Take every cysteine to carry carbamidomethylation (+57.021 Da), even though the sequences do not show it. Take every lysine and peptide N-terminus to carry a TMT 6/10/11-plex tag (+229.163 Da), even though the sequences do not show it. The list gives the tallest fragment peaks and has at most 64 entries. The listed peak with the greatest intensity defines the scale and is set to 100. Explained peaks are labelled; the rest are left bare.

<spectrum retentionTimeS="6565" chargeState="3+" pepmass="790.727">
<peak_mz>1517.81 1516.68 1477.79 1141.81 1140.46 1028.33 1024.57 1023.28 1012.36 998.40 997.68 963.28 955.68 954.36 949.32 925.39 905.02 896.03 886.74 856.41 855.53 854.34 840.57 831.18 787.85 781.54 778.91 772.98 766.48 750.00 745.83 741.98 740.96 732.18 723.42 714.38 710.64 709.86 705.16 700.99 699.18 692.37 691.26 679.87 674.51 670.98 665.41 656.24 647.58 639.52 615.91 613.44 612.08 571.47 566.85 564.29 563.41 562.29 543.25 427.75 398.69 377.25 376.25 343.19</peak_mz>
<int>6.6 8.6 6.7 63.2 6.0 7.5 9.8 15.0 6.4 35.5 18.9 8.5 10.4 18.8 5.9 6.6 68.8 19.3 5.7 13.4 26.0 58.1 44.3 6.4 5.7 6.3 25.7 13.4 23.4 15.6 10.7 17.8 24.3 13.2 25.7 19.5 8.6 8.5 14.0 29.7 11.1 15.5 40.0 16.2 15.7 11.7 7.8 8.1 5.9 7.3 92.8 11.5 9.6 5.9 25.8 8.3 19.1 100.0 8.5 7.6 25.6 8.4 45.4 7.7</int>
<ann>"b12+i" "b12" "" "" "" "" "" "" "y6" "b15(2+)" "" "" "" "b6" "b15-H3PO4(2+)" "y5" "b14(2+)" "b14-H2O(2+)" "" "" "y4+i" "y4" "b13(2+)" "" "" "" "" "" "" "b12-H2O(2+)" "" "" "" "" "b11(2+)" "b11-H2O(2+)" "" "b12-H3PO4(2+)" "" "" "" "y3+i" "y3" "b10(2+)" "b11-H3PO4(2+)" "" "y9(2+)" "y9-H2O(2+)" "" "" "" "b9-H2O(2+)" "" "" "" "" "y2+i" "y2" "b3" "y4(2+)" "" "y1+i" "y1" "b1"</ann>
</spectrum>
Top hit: ISLS[Phospho]PFSTTDSAYEWK, probability 60%; IS[Phospho]LSPFSTTDSAYEWK, probability 25%; ISLSPFS[Phospho]TTDSAYEWK, probability 5%
The site of the modification is ambiguous.
Protein: Endoribonuclease Dicer (DICER1, Q9UPY3) | Position in protein: 1467-1482 | Protein's organism: Homo sapiens | Precursor neutral mass: 2369.159 Da

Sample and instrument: organism=Homo sapiens. The sample: strain: HEK293T; material: cells; extract: phosphopeptide enrichment (Fe-NTA); fraction: 1. Proteolytic enzyme: trypsin. Fragmentation: CID; instrument: Orbitrap Fusion Lumos. Expect fragment mass errors of up to 0.5 m/z.